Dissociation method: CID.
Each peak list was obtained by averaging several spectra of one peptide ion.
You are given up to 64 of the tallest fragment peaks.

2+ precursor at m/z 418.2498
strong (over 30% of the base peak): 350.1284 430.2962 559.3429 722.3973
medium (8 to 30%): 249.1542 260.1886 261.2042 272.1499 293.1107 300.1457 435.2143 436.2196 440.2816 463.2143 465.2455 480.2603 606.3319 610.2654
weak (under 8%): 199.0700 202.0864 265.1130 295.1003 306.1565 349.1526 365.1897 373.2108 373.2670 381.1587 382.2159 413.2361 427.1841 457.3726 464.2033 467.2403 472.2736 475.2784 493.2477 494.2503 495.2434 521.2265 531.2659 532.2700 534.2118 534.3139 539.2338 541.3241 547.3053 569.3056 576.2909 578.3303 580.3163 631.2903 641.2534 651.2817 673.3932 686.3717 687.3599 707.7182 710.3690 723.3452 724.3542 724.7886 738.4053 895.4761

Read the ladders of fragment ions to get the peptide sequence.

The precursor has m/z 418.2498 and charge 2+, which gives a neutral mass of 834.485 Da.

We read the y series from the C-terminus, starting from water plus a proton (19.018):
y2 260.1886: +241.1708 = perhaps K + L/I (order unknown)
y3 373.2670: +113.0784 = L/I
y4 430.2962: +57.0292 = G
y5 559.3429: +129.0467 = E
y6 722.3973: +163.0544 = Y
From the last y ion to the whole peptide (MH+): 113.10 = L/I

Reading from the N-terminal end, the b series starts at a proton (1.007):
b(n) 463.2143: +462.2070 = an open gap
b(n) 576.2909: +113.0766 = L/I
Interval from the last b ion to the full peptide (MH+ less H2O): 241.19 = perhaps K + L/I (order unknown)

Combined: LYEGL[241.1708 Da]. These steps give only the mass of each gap. Any L could be I.

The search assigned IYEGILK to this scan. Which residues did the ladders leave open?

The gap of 241.1708 is LK, calculated 241.179.
Total: 834.485 Da calculated, 834.485 Da from the precursor.

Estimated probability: 0.99
Fragment annotation: 249.1542 (a2) | 260.1886 (y2) | 265.1130 (int(YE-CO)) | 293.1107 (int(YE)) | 300.1457 (int(EGI)) | 350.1284 (int(YEG)) | 373.2670 (y3) | 413.2361 (int(EGIL)) | 430.2962 (y4) | 435.2143 (a4) | 463.2143 (b4) | 541.3241 (y5-H2O) | 559.3429 (y5) | 576.2909 (b5) | 722.3973 (y6)